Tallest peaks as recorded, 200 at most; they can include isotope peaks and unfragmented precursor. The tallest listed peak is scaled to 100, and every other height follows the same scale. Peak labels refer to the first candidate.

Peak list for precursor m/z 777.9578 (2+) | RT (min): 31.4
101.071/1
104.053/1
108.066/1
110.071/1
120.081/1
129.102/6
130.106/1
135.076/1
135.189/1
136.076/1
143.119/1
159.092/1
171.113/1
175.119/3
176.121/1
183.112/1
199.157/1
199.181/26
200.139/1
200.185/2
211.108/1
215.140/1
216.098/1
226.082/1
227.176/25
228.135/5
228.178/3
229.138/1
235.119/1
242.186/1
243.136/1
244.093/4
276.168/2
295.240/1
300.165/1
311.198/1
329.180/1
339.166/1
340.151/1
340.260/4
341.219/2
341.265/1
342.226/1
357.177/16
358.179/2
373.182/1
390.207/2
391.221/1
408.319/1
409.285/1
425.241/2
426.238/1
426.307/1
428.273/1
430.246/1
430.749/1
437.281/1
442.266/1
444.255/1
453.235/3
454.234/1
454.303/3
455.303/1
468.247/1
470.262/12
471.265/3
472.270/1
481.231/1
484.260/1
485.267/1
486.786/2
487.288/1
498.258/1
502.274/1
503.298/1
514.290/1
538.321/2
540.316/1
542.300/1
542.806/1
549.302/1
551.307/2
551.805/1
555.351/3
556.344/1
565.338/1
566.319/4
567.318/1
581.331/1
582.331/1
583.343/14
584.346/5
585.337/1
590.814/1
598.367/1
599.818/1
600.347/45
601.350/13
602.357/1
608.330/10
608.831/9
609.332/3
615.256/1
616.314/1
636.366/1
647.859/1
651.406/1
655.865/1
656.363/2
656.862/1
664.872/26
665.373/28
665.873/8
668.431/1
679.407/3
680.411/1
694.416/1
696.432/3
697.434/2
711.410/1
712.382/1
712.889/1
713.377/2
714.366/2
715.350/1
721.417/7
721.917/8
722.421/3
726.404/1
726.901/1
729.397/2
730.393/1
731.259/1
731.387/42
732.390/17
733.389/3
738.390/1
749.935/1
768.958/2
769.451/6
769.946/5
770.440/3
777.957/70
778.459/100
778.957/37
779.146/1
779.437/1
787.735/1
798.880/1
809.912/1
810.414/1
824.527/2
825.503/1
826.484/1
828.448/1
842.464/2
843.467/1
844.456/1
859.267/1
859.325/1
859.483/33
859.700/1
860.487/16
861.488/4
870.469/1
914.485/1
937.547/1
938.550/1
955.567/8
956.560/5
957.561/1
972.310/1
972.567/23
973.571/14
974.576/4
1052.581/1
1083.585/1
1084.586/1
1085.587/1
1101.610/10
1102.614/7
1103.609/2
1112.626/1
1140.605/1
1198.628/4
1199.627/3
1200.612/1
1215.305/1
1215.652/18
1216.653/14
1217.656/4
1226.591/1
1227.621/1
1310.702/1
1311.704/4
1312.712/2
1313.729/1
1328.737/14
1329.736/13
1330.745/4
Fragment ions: {"778.459": "precursor²⁺ 13C", "777.957": "precursor²⁺", "600.347": "y5", "731.387": "y6", "778.957": "precursor²⁺ 13C2", "859.483": "y7", "665.373": "y11²⁺ 13C", "664.872": "y11²⁺", "199.181": "a2", "227.176": "b2", "972.567": "y8", "1215.652": "y10", "732.390": "y6 13C", "357.177": "internal LNE", "860.487": "y7 13C", "1216.653": "y10 13C", "583.343": "b5", "973.571": "y8 13C", "1328.737": "y11", "601.350": "y5 13C", "1329.736": "y11 13C", "470.262": "internal ILNE", "608.330": "y10²⁺", "1101.610": "y9", "608.831": "y10²⁺ 13C", "721.917": "y12²⁺ 13C", "665.873": "y11²⁺ 13C2", "955.567": "b8", "1102.614": "y9 13C", "721.417": "y12²⁺", "228.135": "internal LN", "584.346": "b5 13C", "340.260": "b3", "861.488": "y7 13C2", "244.093": "internal NE", "1217.656": "y10 13C2", "1330.745": "y11 13C2", "974.576": "y8 13C2", "1198.628": "y10-NH3", "566.319": "b5-NH3", "1311.704": "y11-NH3", "609.332": "y10²⁺ 13C2", "228.178": "b2 13C", "175.119": "y1", "1199.627": "y10-NH3 13C", "733.389": "y6 13C2", "722.421": "y12²⁺ 13C2", "555.351": "a5", "471.265": "internal ILNE 13C", "679.407": "b6-NH3", "696.432": "b6", "454.303": "b4", "1312.712": "y11-NH3 13C", "390.207": "y3", "200.185": "a2 13C", "358.179": "internal LNE 13C", "551.307": "y9²⁺", "768.958": "precursor-H2O²⁺", "341.219": "internal ILN", "656.363": "y11-NH3²⁺", "842.464": "y7-NH3", "276.168": "y2", "714.366": "y6-NH3", "824.527": "b7", "697.434": "b6 13C", "1103.609": "y9 13C2", "713.377": "y6-H2O", "486.786": "y8²⁺", "242.186": "internal LK", "938.550": "b8-H2O 13C", "656.862": "y11-NH3²⁺ 13C", "599.818": "y10-NH3²⁺", "937.547": "b8-H2O", "602.357": "y5 13C2", "487.288": "y8²⁺ 13C", "1084.586": "y9-NH3", "565.338": "b5-H2O", "329.180": "internal LNT", "668.431": "a6", "503.298": "y4", "551.805": "y9²⁺ 13C", "373.182": "y3-NH3", "216.098": "internal NT", "339.166": "internal LNE-H2O", "1085.587": "y9-NH3 13C", "455.303": "b4 13C", "843.467": "y7-NH3 13C", "341.265": "b3 13C", "200.139": "internal LN-CO", "542.806": "y9-H2O²⁺ 13C", "655.865": "y11-H2O²⁺", "104.053": "imm M", "243.136": "internal EL", "542.300": "y9-H2O²⁺", "229.138": "internal LN 13C", "426.307": "a4", "567.318": "b5-NH3 13C", "680.411": "b6-NH3 13C", "426.238": "internal PLNT", "226.082": "internal NE-H2O", "430.246": "y7²⁺", "472.270": "internal ILNE 13C2", "430.749": "y7²⁺ 13C", "437.281": "b4-NH3", "502.274": "internal ELKM", "176.121": "y1 13C", "215.140": "internal EL-CO"}
ID: IILNELKMPLNTR (99%)
PTMs: none | Elemental formula: C69H123N19O19S | Theoretical neutral mass: 1553.8963 Da | Precursor error: +3.0 ppm | Intensity explained: 90% | Bond coverage: 12 of 12 | Protein match: Uncharacterized protein (Amuc_1717, B2UMH9) | Location: 274-286 | Protein's organism: Akkermansia muciniphila | Neutral mass: 1553.901 Da

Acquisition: Material from Akkermansia muciniphila ATCC BAA-835 was analysed. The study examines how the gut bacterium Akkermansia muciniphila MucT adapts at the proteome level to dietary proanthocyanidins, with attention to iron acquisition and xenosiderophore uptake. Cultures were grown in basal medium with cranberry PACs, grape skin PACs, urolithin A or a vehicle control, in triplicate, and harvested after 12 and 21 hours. Experimental condition: strain: MucT (ATCC BAA-835); material: cells; medium: basal medium; treatment: vehicle control; time: 12 h. The proteins were cleaved with trypsin. Note that the data were acquired on Orbitrap Exploris 480 with HCD fragmentation.